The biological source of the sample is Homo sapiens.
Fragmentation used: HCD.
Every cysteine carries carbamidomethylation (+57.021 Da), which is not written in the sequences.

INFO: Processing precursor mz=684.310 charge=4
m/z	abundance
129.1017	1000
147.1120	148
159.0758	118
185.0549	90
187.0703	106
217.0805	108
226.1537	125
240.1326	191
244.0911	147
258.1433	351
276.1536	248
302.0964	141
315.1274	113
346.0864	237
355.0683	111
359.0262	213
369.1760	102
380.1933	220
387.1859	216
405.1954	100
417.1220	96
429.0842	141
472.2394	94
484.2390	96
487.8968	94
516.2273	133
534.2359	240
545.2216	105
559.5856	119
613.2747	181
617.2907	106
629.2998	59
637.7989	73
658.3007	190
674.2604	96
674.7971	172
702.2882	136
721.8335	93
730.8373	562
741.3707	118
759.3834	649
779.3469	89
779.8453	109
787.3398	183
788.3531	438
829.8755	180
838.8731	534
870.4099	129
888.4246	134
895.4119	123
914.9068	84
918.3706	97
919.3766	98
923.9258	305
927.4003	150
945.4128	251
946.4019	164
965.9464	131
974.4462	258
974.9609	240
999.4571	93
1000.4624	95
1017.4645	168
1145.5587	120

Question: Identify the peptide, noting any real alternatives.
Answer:
- LKDDDAETGLTDGEEKEEPKEEEK | very high, 99%

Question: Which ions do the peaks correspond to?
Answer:
ion	m/z
y1-H2O	129.10
y1	147.11
TG internal	159.08
DA internal	187.07
TD internal	217.08
PK internal	226.15
y2-H2O	258.14
y2	276.15
DDA internal	302.10
DDD internal	346.09
y6++	380.19
y3-H2O	387.19
y3	405.20
DDDA internal	417.12
b4	472.24
KEEP internal	484.24
y4-H2O	516.23
y4	534.24
y14+++	559.59
PKEEE internal	613.27
y10-NH3++	629.30
b6	658.30
y12-H2O++	721.83
y12++	730.84
y6-H2O	741.37
y6	759.38
y13-H2O++	779.35
y13-NH3++	779.85
b7	787.34
y13++	788.35
y14-H2O++	829.88
y14++	838.87
y7-H2O	870.41
y7	888.42
y15++	895.41
b17-H2O++	914.91
y16++	923.93
b9-H2O	927.40
b9	945.41
y17-NH3++	965.95
y17++	974.45
y8-H2O	999.46
y8-H2O isotope	1000.46
y8	1017.46
y9	1145.56

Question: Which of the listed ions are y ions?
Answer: y1, y2, y3, y4, y6, y7, y8, y9, y12, y13, y14, y15, y16 and y17.